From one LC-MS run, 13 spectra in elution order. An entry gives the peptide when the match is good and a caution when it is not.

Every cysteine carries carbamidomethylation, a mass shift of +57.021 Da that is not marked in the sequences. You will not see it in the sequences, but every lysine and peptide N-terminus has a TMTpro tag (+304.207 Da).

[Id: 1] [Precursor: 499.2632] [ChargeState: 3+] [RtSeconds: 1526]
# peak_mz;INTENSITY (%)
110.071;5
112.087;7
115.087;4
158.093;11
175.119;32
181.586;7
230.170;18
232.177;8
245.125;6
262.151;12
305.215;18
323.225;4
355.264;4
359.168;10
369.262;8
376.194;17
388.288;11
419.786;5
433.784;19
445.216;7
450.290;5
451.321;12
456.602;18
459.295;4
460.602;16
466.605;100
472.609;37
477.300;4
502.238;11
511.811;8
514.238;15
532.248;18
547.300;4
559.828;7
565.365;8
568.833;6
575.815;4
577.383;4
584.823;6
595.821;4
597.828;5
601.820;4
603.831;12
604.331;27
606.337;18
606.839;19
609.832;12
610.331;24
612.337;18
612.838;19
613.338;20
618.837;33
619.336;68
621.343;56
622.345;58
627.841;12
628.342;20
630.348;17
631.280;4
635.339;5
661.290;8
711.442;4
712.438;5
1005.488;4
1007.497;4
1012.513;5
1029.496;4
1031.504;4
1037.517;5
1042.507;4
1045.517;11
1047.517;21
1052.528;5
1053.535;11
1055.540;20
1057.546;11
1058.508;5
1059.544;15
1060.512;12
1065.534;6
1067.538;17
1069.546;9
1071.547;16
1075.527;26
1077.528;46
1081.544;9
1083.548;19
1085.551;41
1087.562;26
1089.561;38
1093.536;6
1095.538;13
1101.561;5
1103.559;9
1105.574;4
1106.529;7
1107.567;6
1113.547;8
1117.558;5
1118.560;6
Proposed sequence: KESS(ph)NSR 98%
Protein: SNF2 helicase, putative (PF3D7_0624600, C6KT82)
Ion assignments:
* 175.12 = y1
* 262.15 = y2
* 376.19 = y3
* 369.26 = b1++
* 433.78 = b2++
* 477.30 = b3++
* 158.09 = y1-NH3
* 245.13 = y2-NH3
* 359.17 = y3-NH3
* 445.22 = y4-H3PO4
* 532.25 = y5-H3PO4
* 661.29 = y6-H3PO4
* 1103.56 = b4-NH3
* 511.81 = b4-H3PO4++
* 568.83 = b5-H3PO4++
* 466.61 = precursor-H3PO4+++
* 112.09 = immonium R-NH3
* 305.22 = tag ion

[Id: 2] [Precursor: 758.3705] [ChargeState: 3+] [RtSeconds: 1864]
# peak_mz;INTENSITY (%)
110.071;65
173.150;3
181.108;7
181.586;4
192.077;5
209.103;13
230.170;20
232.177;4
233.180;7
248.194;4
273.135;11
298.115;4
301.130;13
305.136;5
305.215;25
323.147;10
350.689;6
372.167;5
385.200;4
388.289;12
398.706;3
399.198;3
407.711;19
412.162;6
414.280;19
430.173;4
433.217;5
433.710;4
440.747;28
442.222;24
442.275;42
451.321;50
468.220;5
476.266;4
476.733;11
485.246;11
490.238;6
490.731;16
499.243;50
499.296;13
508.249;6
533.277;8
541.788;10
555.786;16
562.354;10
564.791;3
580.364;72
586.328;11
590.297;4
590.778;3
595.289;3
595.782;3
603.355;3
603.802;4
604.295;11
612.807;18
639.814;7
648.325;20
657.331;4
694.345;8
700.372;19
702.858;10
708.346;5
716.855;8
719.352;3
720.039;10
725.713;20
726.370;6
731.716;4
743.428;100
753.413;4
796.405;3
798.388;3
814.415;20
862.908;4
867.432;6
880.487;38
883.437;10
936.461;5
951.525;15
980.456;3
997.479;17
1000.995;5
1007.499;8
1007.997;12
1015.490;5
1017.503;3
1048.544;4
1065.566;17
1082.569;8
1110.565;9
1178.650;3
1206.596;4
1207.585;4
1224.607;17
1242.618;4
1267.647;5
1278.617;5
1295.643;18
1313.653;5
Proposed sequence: HGSNNS(ph)NINAHYEK 99%
Protein: Bromodomain protein 2, putative (PF3D7_1212900, Q8I5S4)
Ion assignments:
* 451.32 = y1
* 580.36 = y2
* 743.43 = y3
* 880.49 = y4
* 440.75 = y4++
* 951.53 = y5
* 476.27 = y5++
* 1065.57 = y6
* 1178.65 = y7
* 442.28 = b1
* 499.30 = b2
* 586.33 = b3
* 700.37 = b4
* 350.69 = b4++
* 814.42 = b5
* 407.71 = b5++
* 562.35 = y2-H2O
* 1048.54 = y6-NH3
* 867.43 = y13-H3PO4++
* 796.41 = b5-H2O
* 398.71 = b5-H2O++
* 399.20 = b5-NH3++
* 883.44 = b6-H3PO4
* 442.22 = b6-H3PO4++
* 997.48 = b7-H3PO4
* 499.24 = b7-H3PO4++
* 1110.57 = b8-H3PO4
* 555.79 = b8-H3PO4++
* 1224.61 = b9-H3PO4
* 612.81 = b9-H3PO4++
* 1295.64 = b10-H3PO4
* 648.33 = b10-H3PO4++
* 716.86 = b11-H3PO4++
* 798.39 = b12-H3PO4++
* 862.91 = b13-H3PO4++
* 414.28 = a1
* 725.71 = precursor-H3PO4+++
* 181.11 = internal AH-CO
* 209.10 = internal AH
* 273.14 = internal HY-CO
* 301.13 = internal HY
* 323.15 = internal NAH
* 372.17 = internal AHY
* 412.16 = internal HYE-H2O
* 430.17 = internal HYE
* 110.07 = immonium H
* 305.22 = tag ion

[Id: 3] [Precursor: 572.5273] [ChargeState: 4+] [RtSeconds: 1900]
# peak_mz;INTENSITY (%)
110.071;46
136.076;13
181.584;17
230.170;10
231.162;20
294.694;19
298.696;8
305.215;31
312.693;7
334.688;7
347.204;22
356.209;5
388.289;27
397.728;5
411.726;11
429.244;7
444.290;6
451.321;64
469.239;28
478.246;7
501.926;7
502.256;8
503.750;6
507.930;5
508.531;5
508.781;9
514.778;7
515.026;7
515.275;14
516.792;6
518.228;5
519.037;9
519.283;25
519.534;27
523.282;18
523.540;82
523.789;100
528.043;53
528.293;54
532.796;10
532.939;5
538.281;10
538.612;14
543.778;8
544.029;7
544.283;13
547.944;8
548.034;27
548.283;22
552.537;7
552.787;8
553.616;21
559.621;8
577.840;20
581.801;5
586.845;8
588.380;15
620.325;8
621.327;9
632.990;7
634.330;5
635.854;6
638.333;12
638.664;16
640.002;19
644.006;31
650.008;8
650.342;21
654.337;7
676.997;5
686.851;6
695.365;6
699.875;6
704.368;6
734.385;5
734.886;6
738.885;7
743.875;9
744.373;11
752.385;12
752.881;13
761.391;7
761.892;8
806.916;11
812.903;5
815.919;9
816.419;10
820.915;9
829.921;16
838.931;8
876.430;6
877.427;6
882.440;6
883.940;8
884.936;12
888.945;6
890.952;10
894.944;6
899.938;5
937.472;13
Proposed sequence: RYS(ph)EDS(ph)RINNHK 99%
Protein: Zinc finger Ran-binding domain-containing protein 2 (PF3D7_0408300, Q9U0K3)
Ion assignments:
* 451.32 = y1
* 588.38 = y2
* 294.69 = y2++
* 231.16 = b1++
* 312.69 = b2++
* 518.23 = b5++
* 577.84 = y7-H3PO4++
* 699.88 = y9-H3PO4++
* 347.20 = b3-H3PO4++
* 411.73 = b4-H3PO4++
* 937.47 = b5-H3PO4
* 469.24 = b5-H3PO4++
* 548.03 = precursor-H3PO4++++
* 110.07 = immonium H
* 136.08 = immonium Y
* 305.22 = tag ion
* 548.28 = precursor-H3PO4++++ 13C

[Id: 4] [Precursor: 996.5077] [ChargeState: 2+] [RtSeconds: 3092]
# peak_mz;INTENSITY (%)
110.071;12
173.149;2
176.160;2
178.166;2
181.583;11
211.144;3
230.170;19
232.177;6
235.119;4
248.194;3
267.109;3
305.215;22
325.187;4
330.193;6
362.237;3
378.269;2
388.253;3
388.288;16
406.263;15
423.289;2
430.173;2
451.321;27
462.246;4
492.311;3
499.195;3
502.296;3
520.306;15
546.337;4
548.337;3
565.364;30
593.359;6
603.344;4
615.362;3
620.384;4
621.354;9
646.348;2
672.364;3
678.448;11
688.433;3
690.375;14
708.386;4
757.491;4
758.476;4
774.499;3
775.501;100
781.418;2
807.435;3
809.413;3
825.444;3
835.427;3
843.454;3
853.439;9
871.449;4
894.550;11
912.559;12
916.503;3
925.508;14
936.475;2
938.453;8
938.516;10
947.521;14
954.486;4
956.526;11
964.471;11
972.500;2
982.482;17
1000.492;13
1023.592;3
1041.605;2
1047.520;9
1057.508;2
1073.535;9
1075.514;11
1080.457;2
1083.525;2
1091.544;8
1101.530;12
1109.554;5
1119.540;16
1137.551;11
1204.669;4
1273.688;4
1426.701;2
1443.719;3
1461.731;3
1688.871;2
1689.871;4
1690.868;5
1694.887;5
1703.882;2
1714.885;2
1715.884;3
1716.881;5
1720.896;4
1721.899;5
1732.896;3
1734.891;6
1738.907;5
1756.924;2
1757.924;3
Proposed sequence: TNTS(ph)YEHPLNK 99%
Protein: Major facilitator superfamily-related transporter, putative (PF3D7_0614300, C6KSY4)
Ion assignments:
* 451.32 = y1
* 565.36 = y2
* 678.45 = y3
* 775.50 = y4
* 912.56 = y5
* 1041.61 = y6
* 1204.67 = y7
* 406.26 = b1
* 520.31 = b2
* 621.35 = b3
* 1080.46 = b6
* 548.34 = y2-NH3
* 757.49 = y4-H2O
* 758.48 = y4-NH3
* 1023.59 = y6-H2O
* 1273.69 = y8-H3PO4
* 502.30 = b2-H2O
* 603.34 = b3-H2O
* 690.38 = b4-H3PO4
* 853.44 = b5-H3PO4
* 982.48 = b6-H3PO4
* 1119.54 = b7-H3PO4
* 1443.72 = b10-H3PO4
* 378.27 = a1
* 492.31 = a2
* 593.36 = a3
* 947.52 = precursor-H3PO4++
* 211.14 = internal PL
* 235.12 = internal HP
* 267.11 = internal EH
* 325.19 = internal PLN
* 430.17 = internal YEH
* 462.25 = internal HPLN
* 110.07 = immonium H
* 305.22 = tag ion

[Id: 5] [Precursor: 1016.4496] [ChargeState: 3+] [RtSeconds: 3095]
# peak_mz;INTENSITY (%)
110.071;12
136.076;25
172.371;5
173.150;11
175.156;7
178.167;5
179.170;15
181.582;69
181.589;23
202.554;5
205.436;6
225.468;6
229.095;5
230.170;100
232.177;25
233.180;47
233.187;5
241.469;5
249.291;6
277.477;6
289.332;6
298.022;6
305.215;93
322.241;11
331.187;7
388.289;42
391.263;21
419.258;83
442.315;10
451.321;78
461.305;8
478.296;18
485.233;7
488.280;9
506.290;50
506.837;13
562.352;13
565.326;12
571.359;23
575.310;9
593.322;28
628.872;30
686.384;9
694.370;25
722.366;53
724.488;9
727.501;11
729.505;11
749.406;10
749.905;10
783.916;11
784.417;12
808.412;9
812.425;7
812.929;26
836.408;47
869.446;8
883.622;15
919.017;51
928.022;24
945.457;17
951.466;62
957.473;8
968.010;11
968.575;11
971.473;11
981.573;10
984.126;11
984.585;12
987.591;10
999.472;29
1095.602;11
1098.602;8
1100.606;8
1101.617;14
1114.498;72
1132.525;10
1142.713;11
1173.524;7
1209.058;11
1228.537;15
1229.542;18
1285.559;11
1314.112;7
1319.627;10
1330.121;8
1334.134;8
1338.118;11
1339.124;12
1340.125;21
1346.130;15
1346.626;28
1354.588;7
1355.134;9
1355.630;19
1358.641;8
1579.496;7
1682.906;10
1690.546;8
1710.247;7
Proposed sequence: NSSENYDNGS(ph)GS(ph)DDEEKK 99%
Protein: Uncharacterized protein (PF3D7_0822900, Q8IB63)
Ion assignments:
* 451.32 = y1
* 883.62 = y2
* 442.32 = y2++
* 506.84 = y3++
* 571.36 = y4++
* 628.87 = y5++
* 686.38 = y6++
* 419.26 = b1
* 506.29 = b2
* 593.32 = b3
* 722.37 = b4
* 836.41 = b5
* 999.47 = b6
* 1114.50 = b7
* 1228.54 = b8
* 1285.56 = b9
* 562.35 = y4-H2O++
* 749.41 = y8-H3PO4++
* 488.28 = b2-H2O
* 575.31 = b3-H2O
* 1354.59 = b10-H3PO4
* 391.26 = a1
* 478.30 = a2
* 565.33 = a3
* 694.37 = a4
* 808.41 = a5
* 971.47 = a6
* 136.08 = immonium Y
* 305.22 = tag ion
* 749.91 = y8-H3PO4++ 13C
* 1229.54 = b8 13C

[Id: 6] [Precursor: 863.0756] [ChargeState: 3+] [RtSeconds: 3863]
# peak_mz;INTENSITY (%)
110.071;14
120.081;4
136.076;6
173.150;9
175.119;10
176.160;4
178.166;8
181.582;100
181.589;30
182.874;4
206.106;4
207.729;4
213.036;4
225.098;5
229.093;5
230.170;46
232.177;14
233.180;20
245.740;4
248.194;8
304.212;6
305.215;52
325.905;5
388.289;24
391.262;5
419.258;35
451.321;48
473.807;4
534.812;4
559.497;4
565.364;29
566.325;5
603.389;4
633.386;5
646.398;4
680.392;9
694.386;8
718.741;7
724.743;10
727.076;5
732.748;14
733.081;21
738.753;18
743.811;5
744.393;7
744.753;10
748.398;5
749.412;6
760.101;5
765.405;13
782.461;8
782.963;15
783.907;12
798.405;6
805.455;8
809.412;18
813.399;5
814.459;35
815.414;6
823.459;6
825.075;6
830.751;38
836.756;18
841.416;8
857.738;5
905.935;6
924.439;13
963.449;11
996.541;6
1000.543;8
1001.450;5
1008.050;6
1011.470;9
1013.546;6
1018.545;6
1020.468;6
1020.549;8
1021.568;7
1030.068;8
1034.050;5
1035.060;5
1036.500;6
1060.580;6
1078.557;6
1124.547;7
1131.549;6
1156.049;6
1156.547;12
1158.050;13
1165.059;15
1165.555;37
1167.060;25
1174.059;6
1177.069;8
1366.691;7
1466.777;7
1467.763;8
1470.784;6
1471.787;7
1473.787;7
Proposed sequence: NFQDDSIMSNRQS(ph)DNK 85%; alternatively NFQDDSIMS(ph)NRQSDNK 10%
Protein: Putative E3 ubiquitin-protein ligase protein PFF1365c (PFF1365c, C6KTB7)
Ion assignments (first sequence):
* 451.32 = y1
* 565.36 = y2
* 680.39 = y3
* 1131.55 = y6
* 419.26 = b1
* 566.33 = b2
* 694.39 = b3
* 809.41 = b4
* 924.44 = b5
* 1011.47 = b6
* 1124.55 = b7
* 749.41 = y4-H3PO4
* 391.26 = a1
* 120.08 = immonium F
* 305.22 = tag ion

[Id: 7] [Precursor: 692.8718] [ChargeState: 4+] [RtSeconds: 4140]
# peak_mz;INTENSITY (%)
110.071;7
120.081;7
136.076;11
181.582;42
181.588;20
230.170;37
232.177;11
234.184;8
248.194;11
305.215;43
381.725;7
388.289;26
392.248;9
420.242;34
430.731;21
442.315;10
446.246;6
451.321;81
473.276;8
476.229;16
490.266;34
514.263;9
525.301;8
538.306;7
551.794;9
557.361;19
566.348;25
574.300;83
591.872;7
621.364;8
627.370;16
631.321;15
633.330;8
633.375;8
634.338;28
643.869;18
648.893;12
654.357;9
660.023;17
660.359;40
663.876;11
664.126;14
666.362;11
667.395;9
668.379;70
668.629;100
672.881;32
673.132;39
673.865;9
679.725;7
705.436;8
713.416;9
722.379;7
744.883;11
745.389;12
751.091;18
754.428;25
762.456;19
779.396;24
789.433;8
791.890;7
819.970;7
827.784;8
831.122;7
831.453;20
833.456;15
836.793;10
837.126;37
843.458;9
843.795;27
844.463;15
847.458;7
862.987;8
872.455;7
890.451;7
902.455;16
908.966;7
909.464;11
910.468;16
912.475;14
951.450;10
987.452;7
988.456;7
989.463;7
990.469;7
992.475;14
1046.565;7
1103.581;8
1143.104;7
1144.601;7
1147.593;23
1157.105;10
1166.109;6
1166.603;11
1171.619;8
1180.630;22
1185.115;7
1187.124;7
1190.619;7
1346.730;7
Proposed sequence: DVDRELDNINS(ph)TEKK 98%
Protein: GTPase-activating protein, putative (PF3D7_0907200, Q8I379)
Ion assignments:
* 451.32 = y1
* 442.32 = y2++
* 557.36 = y4++
* 754.43 = y7++
* 420.24 = b1
* 634.34 = b3
* 1147.59 = b7
* 574.30 = b7++
* 631.32 = b8++
* 744.88 = b10++
* 591.87 = y5-H3PO4++
* 648.89 = y6-H3PO4++
* 705.44 = y7-H3PO4++
* 762.46 = y8-H3PO4++
* 819.97 = y9-H3PO4++
* 1166.11 = y14-H2O++
* 1166.60 = y14-NH3++
* 902.46 = b5-NH3
* 779.40 = b11-H3PO4++
* 392.25 = a1
* 668.38 = precursor-H3PO4++++
* 514.26 = internal DREL
* 305.22 = tag ion
* 668.63 = precursor-H3PO4++++ 13C
* 745.39 = b10++ 13C

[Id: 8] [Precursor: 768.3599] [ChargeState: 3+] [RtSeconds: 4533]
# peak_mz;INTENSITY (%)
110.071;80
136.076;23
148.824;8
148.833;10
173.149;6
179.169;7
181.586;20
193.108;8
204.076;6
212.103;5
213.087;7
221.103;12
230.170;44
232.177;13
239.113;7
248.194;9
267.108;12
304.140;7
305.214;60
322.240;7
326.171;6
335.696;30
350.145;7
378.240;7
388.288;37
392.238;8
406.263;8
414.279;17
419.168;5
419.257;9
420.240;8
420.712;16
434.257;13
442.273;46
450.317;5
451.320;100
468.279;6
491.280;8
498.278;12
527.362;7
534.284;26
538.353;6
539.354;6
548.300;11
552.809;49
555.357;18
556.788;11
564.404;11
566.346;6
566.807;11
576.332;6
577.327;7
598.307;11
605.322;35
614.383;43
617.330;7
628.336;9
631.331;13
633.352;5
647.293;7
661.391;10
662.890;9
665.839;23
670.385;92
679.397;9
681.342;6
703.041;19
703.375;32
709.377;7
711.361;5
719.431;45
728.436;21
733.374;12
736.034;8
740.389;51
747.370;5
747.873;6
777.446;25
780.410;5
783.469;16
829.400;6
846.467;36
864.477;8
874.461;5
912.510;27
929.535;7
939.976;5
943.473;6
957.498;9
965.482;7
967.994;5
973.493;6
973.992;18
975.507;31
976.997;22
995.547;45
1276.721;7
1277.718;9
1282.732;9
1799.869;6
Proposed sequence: HLDLET(ph)HES(ph)YYK 99%
Protein: Uncharacterized protein (PF3D7_1207000, Q8I5X5)
Ion assignments:
* 451.32 = y1
* 614.38 = y2
* 777.45 = y3
* 442.27 = b1
* 555.36 = b2
* 670.39 = b3
* 335.70 = b3++
* 783.47 = b4
* 392.24 = b4++
* 912.51 = b5
* 846.47 = y4-H3PO4
* 975.51 = y5-H3PO4
* 556.79 = y6-H3PO4++
* 647.29 = y7-H3PO4++
* 995.55 = b6-H3PO4
* 498.28 = b6-H3PO4++
* 566.81 = b7-H3PO4++
* 631.33 = b8-H3PO4++
* 414.28 = a1
* 527.36 = a2
* 239.11 = internal HE-CO
* 267.11 = internal HE
* 110.07 = immonium H
* 136.08 = immonium Y
* 305.21 = tag ion

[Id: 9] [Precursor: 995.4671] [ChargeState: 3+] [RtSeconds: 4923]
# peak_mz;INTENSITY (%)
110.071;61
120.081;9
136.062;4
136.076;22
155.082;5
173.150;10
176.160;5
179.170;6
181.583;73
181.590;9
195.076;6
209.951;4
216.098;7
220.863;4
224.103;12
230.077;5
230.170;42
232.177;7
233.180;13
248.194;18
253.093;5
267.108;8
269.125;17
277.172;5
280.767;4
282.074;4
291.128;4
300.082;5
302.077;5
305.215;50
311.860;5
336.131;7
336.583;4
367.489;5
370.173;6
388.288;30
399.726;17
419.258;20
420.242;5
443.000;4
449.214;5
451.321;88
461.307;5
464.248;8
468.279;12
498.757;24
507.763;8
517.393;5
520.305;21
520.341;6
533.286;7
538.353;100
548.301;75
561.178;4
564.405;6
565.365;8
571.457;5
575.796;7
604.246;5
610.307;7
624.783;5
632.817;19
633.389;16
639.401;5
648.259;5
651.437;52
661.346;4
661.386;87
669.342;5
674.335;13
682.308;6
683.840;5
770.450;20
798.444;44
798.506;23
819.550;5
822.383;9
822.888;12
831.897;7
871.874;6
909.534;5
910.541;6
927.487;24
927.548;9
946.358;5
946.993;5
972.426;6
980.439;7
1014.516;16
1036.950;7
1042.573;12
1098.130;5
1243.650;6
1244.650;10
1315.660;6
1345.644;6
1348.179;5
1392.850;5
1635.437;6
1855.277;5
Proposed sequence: NELHES(ph)PGNTYDSNDEFLSK 99%
Protein: Zinc finger protein, putative (PF3D7_1008100, Q8IJW2)
Ion assignments:
* 451.32 = y1
* 538.35 = y2
* 651.44 = y3
* 798.51 = y4
* 927.55 = y5
* 1042.57 = y6
* 1243.65 = y8
* 419.26 = b1
* 548.30 = b2
* 661.39 = b3
* 798.44 = b4
* 399.73 = b4++
* 927.49 = b5
* 464.25 = b5++
* 624.78 = b8++
* 520.34 = y2-H2O
* 909.53 = y5-H2O
* 498.76 = b6-H3PO4++
* 575.80 = b8-H3PO4++
* 632.82 = b9-H3PO4++
* 822.38 = b12-H3PO4++
* 980.44 = b15-H3PO4++
* 520.31 = a2
* 633.39 = a3
* 770.45 = a4
* 155.08 = internal PG
* 216.10 = internal NT
* 230.08 = internal ND
* 267.11 = internal HE
* 269.13 = internal PGN
* 370.17 = internal PGNT
* 648.26 = internal PGNTYD
* 110.07 = immonium H
* 120.08 = immonium F
* 136.08 = immonium Y
* 305.22 = tag ion
* 822.89 = b12-H3PO4++ 13C

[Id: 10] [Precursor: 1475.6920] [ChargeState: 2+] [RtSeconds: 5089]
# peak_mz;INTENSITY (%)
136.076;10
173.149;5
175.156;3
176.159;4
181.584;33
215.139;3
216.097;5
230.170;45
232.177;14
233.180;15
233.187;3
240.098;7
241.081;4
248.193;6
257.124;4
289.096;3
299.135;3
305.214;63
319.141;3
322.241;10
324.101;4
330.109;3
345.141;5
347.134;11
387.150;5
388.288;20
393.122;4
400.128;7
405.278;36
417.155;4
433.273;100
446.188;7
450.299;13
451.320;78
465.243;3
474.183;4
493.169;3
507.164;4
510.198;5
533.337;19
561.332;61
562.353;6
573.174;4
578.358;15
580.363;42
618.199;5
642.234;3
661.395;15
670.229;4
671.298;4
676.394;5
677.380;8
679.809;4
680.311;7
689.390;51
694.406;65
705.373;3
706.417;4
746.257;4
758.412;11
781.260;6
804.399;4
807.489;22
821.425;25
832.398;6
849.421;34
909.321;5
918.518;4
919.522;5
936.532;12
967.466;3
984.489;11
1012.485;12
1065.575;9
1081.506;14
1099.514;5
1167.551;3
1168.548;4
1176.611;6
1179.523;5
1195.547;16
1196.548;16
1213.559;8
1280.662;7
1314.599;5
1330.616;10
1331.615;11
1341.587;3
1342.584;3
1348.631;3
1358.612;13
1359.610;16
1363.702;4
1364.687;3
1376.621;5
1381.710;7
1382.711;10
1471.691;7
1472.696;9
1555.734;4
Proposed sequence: QQQCYSNYIT(ph)SQEEINEK 70%; alternatively QQQCYS(ph)NYITSQEEINEK 25%
Protein: Mediator of RNA polymerase II transcription subunit 14 (PF3D7_0709300, Q8IBZ6)
Ion assignments (first sequence):
* 451.32 = y1
* 580.36 = y2
* 694.41 = y3
* 807.49 = y4
* 936.53 = y5
* 1065.58 = y6
* 1280.66 = y8
* 433.27 = b1
* 561.33 = b2
* 689.39 = b3
* 849.42 = b4
* 1012.49 = b5
* 1099.51 = b6
* 1213.56 = b7
* 1376.62 = b8
* 562.35 = y2-H2O
* 676.39 = y3-H2O
* 677.38 = y3-NH3
* 918.52 = y5-H2O
* 1176.61 = y7-NH3
* 1363.70 = y9-H3PO4
* 832.40 = b4-NH3
* 1081.51 = b6-H2O
* 1358.61 = b8-H2O
* 1471.69 = b9-H2O
* 405.28 = a1
* 533.34 = a2
* 661.40 = a3
* 821.43 = a4
* 984.49 = a5
* 1348.63 = a8
* 216.10 = internal SQ
* 257.12 = internal QQ
* 289.10 = internal QC
* 324.10 = internal CY
* 345.14 = internal SQE
* 387.15 = internal QEE
* 417.16 = internal QQC
* 474.18 = internal SQEE
* 510.20 = internal IT(ph)SQ
* 136.08 = immonium Y
* 305.21 = tag ion
* 1359.61 = b8-H2O 13C
* 1472.70 = b9-H2O 13C

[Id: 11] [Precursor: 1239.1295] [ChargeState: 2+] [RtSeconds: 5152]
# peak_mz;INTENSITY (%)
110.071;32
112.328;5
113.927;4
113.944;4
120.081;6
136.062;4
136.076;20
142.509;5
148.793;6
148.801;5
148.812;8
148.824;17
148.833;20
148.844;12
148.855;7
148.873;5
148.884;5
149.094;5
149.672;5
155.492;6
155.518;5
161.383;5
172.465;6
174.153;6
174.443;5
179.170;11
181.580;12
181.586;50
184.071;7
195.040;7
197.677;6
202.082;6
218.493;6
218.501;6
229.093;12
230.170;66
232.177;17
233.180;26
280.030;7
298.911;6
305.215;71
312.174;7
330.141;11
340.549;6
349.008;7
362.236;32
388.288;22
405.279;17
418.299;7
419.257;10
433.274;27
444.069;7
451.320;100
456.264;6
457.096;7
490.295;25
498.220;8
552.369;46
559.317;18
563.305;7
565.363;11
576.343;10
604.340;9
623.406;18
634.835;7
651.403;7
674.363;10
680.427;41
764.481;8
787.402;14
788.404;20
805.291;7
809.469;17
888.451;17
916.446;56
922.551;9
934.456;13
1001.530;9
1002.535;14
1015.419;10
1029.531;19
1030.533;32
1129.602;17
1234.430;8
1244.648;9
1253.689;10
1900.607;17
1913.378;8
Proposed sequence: GAGS(ph)NNEIVNNTLEGATK 99%
Protein: NOT family protein, putative (PF3D7_1417200, Q8ILS4)
Ion assignments:
* 451.32 = y1
* 552.37 = y2
* 623.41 = y3
* 680.43 = y4
* 809.47 = y5
* 922.55 = y6
* 362.24 = b1
* 433.27 = b2
* 490.30 = b3
* 559.32 = b4-H3PO4
* 787.40 = b6-H3PO4
* 916.45 = b7-H3PO4
* 1029.53 = b8-H3PO4
* 405.28 = a2
* 330.14 = internal NNT
* 305.22 = tag ion

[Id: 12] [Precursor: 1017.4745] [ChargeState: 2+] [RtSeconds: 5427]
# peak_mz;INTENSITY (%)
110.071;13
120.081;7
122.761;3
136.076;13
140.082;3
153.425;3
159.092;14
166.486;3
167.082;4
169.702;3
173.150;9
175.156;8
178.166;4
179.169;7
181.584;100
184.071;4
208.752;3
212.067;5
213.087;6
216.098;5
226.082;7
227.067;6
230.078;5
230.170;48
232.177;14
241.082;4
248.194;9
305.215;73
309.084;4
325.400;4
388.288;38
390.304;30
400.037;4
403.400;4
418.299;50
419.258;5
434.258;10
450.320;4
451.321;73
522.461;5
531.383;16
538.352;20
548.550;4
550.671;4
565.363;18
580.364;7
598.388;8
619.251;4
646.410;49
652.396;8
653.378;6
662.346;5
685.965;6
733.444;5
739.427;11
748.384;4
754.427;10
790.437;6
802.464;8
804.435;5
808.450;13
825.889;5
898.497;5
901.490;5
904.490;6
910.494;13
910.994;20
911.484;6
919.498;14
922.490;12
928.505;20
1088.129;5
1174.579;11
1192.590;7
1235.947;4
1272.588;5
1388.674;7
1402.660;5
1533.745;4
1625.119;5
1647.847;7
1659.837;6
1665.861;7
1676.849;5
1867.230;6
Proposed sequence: LLDSS(ph)NNS(ph)SSNK 90%
Ion assignments:
* 451.32 = y1
* 565.36 = y2
* 652.40 = y3
* 739.43 = y4
* 418.30 = b1
* 531.38 = b2
* 646.41 = b3
* 733.44 = b4
* 808.45 = y5-H3PO4
* 922.49 = y6-H3PO4
* 802.46 = b5-H3PO4
* 390.30 = a1
* 305.22 = tag ion

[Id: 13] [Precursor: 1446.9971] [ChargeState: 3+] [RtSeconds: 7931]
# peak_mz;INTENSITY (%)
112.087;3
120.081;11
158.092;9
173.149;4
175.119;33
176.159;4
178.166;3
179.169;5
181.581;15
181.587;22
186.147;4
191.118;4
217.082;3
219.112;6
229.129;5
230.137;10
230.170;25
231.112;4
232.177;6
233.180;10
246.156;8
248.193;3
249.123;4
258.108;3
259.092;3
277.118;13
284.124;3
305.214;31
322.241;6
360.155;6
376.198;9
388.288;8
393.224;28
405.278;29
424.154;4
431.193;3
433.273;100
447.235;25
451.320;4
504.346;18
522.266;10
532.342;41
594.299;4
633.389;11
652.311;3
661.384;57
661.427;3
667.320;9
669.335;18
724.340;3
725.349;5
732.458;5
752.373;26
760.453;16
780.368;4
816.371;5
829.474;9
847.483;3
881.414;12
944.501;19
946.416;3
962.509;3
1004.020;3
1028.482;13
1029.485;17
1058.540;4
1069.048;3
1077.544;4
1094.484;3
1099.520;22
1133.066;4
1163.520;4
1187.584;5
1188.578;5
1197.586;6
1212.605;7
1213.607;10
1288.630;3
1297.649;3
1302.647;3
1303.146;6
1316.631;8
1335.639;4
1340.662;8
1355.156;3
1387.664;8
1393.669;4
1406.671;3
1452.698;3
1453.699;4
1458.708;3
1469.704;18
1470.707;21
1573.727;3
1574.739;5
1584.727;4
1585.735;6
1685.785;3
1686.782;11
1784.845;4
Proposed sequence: QVEVS(ph)DNEEAADKEEEVTDEQLAFEM(ox)FEFAR 99%
Protein: Tetratricopeptide repeat protein, putative (PF3D7_1205600, Q8I5Y9)
Ion assignments:
* 175.12 = y1
* 246.16 = y2
* 393.22 = y3
* 522.27 = y4
* 669.34 = y5
* 816.37 = y6
* 1163.52 = y9
* 433.27 = b1
* 532.34 = b2
* 661.38 = b3
* 760.45 = b4
* 158.09 = y1-NH3
* 229.13 = y2-NH3
* 376.20 = y3-NH3
* 652.31 = y5-NH3
* 752.37 = y6-CH4SO
* 881.41 = y7-CH4SO
* 1028.48 = y8-CH4SO
* 1099.52 = y9-CH4SO
* 1212.61 = y10-CH4SO
* 1340.66 = y11-CH4SO
* 1469.70 = y12-CH4SO
* 1584.73 = y13-CH4SO
* 1685.79 = y14-CH4SO
* 1784.85 = y15-CH4SO
* 829.47 = b5-H3PO4
* 944.50 = b6-H3PO4
* 1058.54 = b7-H3PO4
* 1187.58 = b8-H3PO4
* 1316.63 = b9-H3PO4
* 1387.66 = b10-H3PO4
* 1458.71 = b11-H3PO4
* 1573.73 = b12-H3PO4
* 405.28 = a1
* 504.35 = a2
* 633.39 = a3
* 732.46 = a4
* 191.12 = internal AF-CO
* 217.08 = internal TD
* 219.11 = internal AF
* 249.12 = internal FE-CO
* 258.11 = internal EQ
* 259.09 = internal EE
* 277.12 = internal FE
* 424.15 = internal FEM(ox)
* 112.09 = immonium R-NH3
* 120.08 = immonium F
* 305.21 = tag ion
* 1188.58 = b8-H3PO4 13C
* 1213.61 = y10-CH4SO 13C
* 1470.71 = y12-CH4SO 13C
* 1574.74 = b12-H3PO4 13C
* 1585.74 = y13-CH4SO 13C

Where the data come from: This one is from Plasmodium falciparum 3D7. Experimental condition: strain: 3D7; material: schizonts; treatment: compound 2 for 2 h then washout for 15 min; extract: phosphopeptides (SMOAC TiO2 and Fe-NTA), high pH reversed-phase fraction; tmt mix: PKG-GFP control, pkg T695A and pkg T695E lines (rapamycin treated), 3 biological x 2 technical replicates; fraction: 4. Cleavage enzyme: trypsin. For these measurements the instrument was Orbitrap Eclipse and fragmentation was done by HCD.